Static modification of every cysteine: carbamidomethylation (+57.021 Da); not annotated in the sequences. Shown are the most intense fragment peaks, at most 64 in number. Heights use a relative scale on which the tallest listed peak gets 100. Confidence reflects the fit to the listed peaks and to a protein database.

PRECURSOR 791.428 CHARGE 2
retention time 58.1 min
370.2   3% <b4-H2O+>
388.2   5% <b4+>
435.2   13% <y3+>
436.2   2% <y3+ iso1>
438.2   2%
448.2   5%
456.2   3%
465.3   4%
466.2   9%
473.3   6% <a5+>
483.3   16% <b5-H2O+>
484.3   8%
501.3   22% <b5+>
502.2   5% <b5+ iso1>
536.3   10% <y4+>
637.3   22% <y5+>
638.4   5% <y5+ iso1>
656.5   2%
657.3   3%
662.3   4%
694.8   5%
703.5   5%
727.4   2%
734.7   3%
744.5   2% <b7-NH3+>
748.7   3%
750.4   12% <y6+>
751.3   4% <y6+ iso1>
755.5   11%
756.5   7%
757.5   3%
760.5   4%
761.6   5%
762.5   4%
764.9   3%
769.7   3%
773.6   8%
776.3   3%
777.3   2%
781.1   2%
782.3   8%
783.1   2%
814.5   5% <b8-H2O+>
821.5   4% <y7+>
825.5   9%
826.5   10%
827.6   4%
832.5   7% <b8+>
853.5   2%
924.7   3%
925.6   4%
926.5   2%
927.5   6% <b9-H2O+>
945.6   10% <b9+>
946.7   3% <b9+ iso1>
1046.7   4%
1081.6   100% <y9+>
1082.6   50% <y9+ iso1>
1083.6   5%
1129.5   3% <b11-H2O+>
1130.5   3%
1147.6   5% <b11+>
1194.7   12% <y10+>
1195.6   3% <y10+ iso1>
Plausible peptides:
#1 TGTQLPYAITTPYR | 0.99
Modified residues: none | Formula: C72H112N18O22 | Theoretical neutral mass: 1580.8199 Da | Observed mass: 1580.841 Da

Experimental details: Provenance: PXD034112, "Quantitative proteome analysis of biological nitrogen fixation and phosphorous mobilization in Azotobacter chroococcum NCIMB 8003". Sample conditions: organism: Azotobacter chroococcum; strain: NCIMB 8003; material: cells. Protease for the digest: trypsin. Mass spectrometer Orbitrap Fusion, fragmentation CID. Fragment m/z values are accurate only to about 0.5.